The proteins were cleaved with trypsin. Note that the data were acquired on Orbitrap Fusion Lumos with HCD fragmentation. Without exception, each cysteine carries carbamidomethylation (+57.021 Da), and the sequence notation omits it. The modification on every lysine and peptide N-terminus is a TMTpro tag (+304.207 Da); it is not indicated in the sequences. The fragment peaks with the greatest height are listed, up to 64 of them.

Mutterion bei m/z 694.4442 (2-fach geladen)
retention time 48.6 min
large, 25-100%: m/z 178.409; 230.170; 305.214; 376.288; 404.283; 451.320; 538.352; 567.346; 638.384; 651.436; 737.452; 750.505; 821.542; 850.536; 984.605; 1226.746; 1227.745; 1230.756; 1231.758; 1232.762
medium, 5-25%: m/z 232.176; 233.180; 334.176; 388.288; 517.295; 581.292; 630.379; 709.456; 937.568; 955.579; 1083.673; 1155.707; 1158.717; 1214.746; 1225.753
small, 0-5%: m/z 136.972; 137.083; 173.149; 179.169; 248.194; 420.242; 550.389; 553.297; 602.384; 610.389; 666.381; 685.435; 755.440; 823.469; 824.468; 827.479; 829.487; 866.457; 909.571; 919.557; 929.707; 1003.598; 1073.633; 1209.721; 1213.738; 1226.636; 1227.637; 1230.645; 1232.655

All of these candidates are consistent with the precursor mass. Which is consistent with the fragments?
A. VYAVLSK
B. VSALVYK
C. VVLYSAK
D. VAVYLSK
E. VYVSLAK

A
Series b and y, matched ions: 12 for A, 4 for B, 4 for C, 8 for D and 6 for E.

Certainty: 0.99
Assignments: {"cleaved tag": 305.214, "internal YAV": 334.176, "a1": 376.288, "b1": 404.283, "y1": 451.320, "y2": 538.352, "b2": 567.346, "a3": 610.389, "b3": 638.384, "y3": 651.436, "prec-H2O(2+)": 685.435, "a4": 709.456, "b4": 737.452, "y4": 750.505, "y5": 821.542, "b5": 850.536, "a6": 909.571, "b6-H2O": 919.557, "b6": 937.568, "y6": 984.605}